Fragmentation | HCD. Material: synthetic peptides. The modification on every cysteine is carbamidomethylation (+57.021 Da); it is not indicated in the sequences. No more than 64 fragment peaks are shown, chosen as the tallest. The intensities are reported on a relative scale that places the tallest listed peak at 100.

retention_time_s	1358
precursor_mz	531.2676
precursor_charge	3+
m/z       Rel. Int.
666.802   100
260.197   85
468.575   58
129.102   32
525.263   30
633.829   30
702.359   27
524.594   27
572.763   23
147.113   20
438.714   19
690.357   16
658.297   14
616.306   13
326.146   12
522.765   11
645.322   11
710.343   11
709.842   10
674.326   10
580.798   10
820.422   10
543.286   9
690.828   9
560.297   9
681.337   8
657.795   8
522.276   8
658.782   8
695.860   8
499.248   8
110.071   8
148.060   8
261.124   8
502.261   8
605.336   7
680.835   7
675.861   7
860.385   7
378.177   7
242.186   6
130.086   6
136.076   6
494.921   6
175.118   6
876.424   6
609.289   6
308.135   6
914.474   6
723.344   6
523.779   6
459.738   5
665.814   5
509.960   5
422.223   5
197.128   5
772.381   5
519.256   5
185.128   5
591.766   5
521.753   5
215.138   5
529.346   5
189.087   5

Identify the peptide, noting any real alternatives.
STHFNGKSQMVDLK
Confidence: confident

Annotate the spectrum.
147.113 y1, 260.197 y2, 605.336 y5, 820.422 y7, 560.297 y10²⁺, 633.829 y11²⁺, 702.359 y12²⁺, 468.575 y12³⁺, 502.261 y13³⁺, 189.087 b2, 326.146 b3, 772.381 b7, 609.289 b11²⁺, 666.802 b12²⁺, 723.344 b13²⁺, 129.102 y1-H2O, 130.086 y1-NH3, 242.186 y2-H2O, 308.135 b3-H2O, 378.177 b7-NH3²⁺, 657.795 b12-H2O²⁺, 658.297 b12-NH3²⁺, 525.263 precursor-H2O³⁺, 110.071 Imm-H